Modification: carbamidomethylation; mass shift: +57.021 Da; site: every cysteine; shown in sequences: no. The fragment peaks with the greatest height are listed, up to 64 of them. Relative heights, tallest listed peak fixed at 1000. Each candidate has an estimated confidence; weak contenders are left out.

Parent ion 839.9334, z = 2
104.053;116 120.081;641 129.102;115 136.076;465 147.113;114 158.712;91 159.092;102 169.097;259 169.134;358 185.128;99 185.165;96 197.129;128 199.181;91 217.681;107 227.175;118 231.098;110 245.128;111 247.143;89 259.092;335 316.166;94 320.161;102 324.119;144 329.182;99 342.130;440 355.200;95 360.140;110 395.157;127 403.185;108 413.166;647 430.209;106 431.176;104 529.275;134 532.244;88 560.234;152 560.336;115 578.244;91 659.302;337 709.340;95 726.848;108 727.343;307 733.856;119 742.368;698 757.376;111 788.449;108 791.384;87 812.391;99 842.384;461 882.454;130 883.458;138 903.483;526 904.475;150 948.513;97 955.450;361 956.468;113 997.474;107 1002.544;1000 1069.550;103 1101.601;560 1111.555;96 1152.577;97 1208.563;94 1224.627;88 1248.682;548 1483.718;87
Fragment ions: 147.113 -> y1, 560.336 -> y5, 788.449 -> y7, 903.483 -> y8, 1002.544 -> y9, 1248.682 -> y11, 259.092 -> b2, 360.140 -> b3, 431.176 -> b4, 578.244 -> b5, 129.102 -> y1-H2O, 342.130 -> b3-H2O, 413.166 -> b4-H2O, 560.234 -> b5-H2O, 659.302 -> b6-H2O, 231.098 -> a2, 247.143 -> int. FV, 320.161 -> int. TAF, 120.081 -> imm. F
Peptide candidates:
1) EETAFVVDEVSNIVK (0.99)
PTMs: none
Monoisotopic mass: 1677.8461 Da
Share of listed intensity explained: 43%
Measured neutral mass: 1677.852 Da

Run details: organism=Homo sapiens. Fragmentation method: HCD.